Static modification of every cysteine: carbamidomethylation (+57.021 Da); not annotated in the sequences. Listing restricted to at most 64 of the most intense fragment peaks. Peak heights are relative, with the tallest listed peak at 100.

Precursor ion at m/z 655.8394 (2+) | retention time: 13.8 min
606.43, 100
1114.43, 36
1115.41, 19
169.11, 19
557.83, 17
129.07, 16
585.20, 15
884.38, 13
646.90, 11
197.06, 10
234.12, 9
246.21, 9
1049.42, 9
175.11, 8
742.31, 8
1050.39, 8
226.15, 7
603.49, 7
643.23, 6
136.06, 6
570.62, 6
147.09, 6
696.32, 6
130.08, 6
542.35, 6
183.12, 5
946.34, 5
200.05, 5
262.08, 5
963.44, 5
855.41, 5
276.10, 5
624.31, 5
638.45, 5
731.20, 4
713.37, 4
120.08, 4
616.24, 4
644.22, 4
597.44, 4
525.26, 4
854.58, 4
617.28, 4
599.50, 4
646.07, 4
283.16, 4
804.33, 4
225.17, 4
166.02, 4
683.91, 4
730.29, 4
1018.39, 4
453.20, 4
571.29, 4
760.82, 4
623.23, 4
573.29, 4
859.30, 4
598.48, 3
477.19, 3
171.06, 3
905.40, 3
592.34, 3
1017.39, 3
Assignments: 175.11 [y(1)], 246.21 [y(2)], 731.20 [y(6)], 859.30 [y(7)], 946.34 [y(8)], 1017.39 [y(9)], 1114.43 [y(10)], 557.83 [y(10)^2], 606.43 [y(11)^2], 197.06 [b(2)], 585.20 [y(5)-NH3], 713.37 [y(6)-H2O], 276.10 [b(3)-H2O], 804.33 [b(8)-H2O], 169.11 [a(2)], 646.90 [prec-H2O^2], 1115.41 [y(10)+i]
Best match: VPPASQEINEAR 0.99
Modifications: none
Precursor mass error: +1.2 ppm
Intensity explained: 52%
Backbone bonds with an ion: 8 of 11
Observed mass: 1309.664 Da

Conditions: The study's record names Drosophila melanogaster and Homo sapiens. Proteins were digested with trypsin. Spectra from Orbitrap Fusion. MS2 resolution: low (0.5 m/z tolerance).